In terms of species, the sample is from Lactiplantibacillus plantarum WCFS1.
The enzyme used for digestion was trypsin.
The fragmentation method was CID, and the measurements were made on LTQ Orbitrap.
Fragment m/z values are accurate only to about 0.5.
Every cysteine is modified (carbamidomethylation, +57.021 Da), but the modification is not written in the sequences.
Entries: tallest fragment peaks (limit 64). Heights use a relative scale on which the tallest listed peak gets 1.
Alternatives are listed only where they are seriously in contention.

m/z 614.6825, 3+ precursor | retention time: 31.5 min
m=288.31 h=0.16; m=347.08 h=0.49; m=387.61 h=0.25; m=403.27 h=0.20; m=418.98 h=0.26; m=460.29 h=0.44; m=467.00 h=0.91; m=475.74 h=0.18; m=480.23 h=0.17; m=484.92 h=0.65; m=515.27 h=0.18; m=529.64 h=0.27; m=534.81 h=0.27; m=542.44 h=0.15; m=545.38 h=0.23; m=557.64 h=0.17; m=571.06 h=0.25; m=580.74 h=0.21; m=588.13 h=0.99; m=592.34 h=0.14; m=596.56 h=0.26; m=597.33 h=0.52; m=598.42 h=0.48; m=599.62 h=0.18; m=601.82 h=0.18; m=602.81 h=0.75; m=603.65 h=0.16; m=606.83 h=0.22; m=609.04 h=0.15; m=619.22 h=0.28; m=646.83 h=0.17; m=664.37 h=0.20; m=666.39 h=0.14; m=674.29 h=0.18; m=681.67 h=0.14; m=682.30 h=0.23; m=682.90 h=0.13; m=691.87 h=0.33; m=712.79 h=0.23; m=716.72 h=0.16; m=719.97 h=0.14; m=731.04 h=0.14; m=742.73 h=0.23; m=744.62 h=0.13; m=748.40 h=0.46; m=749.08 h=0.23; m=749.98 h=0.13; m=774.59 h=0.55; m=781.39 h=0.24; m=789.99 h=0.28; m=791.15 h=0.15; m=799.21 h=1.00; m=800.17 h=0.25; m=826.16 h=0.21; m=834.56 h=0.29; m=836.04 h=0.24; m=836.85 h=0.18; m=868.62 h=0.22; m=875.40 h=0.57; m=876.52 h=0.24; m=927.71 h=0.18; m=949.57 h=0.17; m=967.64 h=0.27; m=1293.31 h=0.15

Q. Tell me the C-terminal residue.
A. That is arginine (R).

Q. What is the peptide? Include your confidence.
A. TPVKAGNLSVTWQLTAR
Probability: 99%

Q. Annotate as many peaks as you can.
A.
| m/z | ion |
|---|---|
| 799.21 | b(15)++ |
| 588.13 | y(5)+ or y(10)++ |
| 875.40 | y(7)+ |
| 774.59 | y(6)+ |
| 347.08 | y(3)+ |
| 748.40 | b(14)++ |
| 460.29 | y(4)+ |
| 691.87 | b(13)++ |
| 834.56 | b(16)++ |
| 789.99 | b(15)-H2O++ |
| 967.64 | b(10)+ |
| 534.81 | b(11)++ |
| 387.61 | y(6)++ |
| 781.39 | b(8)+ |
| 876.52 | y(7)+ M+1 |
| 868.62 | b(9)+ |
| 480.23 | b(5)-NH3+ |

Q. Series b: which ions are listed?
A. b8, b9, b10, b11, b13, b14, b15 and b16.

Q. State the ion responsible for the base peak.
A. The ion observed at m/z 799.21 is b(15)++. It represents the first 15 residues (TPVKAGNLSVTWQLT), charge 2+.

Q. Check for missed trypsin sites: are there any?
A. 1 missed: after K4.

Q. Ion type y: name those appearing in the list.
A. y3, y4, y6 and y7.